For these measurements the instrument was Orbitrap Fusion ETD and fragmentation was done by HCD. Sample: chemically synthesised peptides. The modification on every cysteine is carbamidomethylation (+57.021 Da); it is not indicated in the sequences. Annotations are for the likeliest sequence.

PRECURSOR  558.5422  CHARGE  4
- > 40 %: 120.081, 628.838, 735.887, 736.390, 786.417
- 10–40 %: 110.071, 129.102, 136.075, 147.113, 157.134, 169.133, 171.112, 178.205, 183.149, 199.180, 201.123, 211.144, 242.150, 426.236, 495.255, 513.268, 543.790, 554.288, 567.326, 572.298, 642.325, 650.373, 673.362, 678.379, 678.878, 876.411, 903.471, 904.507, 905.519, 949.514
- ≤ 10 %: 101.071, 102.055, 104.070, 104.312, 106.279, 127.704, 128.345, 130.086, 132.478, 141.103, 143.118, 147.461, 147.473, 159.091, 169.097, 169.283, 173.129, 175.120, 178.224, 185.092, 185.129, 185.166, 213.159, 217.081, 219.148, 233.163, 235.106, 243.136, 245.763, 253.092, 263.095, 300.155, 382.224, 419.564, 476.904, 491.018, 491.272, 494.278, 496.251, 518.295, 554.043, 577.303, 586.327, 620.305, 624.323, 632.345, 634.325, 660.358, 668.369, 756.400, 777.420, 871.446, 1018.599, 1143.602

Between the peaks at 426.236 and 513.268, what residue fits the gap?
Difference 87.032, in line with serine (S) (residue mass 87.032).

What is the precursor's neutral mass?
It is 2230.140 Da, since (m/z − 1.00728) × 4 gives that value.

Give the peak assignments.
101.07: imm Q, 102.06: imm E, 110.07: imm H, 120.08: imm F, 129.10: y1-H2O, 130.09: y1-NH3, 136.08: imm Y, 143.12: internal IG-CO, 147.11: y1, 171.11: internal IG, 173.13: internal SI-CO, 185.09: b2, 185.17: internal VI-CO, 201.12: internal SI, 213.16: internal VI, 217.08: internal TD, 235.11: internal SF, 242.15: internal IQ, 419.56: y11 3+, 426.24: b4, 495.26: b5-H2O, 496.25: b5-NH3, 513.27: b5, 543.79: y9 2+, 554.04: prec-H2O 4+, 554.29: prec-NH3 4+, 572.30: y10 2+, 586.33: y5, 628.84: y11 2+, 642.33: b6-H2O, 673.36: y6, 678.38: y12 2+, 678.88: y12 2+ isotope, 735.89: y13 2+, 736.39: y13 2+ isotope, 777.42: y14-H2O 2+, 876.41: b8, 903.47: y16 2+, 949.51: y8, 1143.60: y10

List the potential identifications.
PSIQSFTDVIGHYISGERPK
How sure: confident
Alternatives: none

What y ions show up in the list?
y1, y5, y6, y8, y9, y10, y11, y12, y13 and y16.

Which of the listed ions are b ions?
b2, b4, b5 and b8.

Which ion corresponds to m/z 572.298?
m/z 572.298 corresponds to y10 2+, i.e. the last 10 residues (GHYISGERPK), charge 2+.

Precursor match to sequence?
The calculated m/z comes out at 558.5418, for an error of +0.7 ppm.